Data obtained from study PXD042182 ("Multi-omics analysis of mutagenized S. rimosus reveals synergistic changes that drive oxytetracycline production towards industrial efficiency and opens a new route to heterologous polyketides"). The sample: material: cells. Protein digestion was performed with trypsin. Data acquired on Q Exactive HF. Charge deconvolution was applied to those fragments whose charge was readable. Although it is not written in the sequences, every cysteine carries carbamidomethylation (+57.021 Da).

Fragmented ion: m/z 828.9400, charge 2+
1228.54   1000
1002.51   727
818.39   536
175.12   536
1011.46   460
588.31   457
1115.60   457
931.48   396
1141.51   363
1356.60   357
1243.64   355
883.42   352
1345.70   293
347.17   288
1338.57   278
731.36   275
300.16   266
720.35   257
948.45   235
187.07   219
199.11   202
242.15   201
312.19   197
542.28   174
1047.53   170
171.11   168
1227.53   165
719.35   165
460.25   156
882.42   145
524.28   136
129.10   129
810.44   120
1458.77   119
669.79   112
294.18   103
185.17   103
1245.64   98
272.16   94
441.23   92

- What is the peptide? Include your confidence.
  TPLTEIALSGGTFHGR - firm

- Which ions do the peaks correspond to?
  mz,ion
175.12,y1
731.36,y7
818.39,y8
931.48,y9
1002.51,y10
1115.60,y11
1345.70,y13
1458.77,y14
199.11,b2
312.19,b3
542.28,b5
294.18,b3-H2O
524.28,b5-H2O
171.11,a2
441.23,internal-PLTE

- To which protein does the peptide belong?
  Type I phosphodiesterase / nucleotide pyrophosphatase (SRIMR7_09975, A0ABY3YXZ0), residues 180 to 195.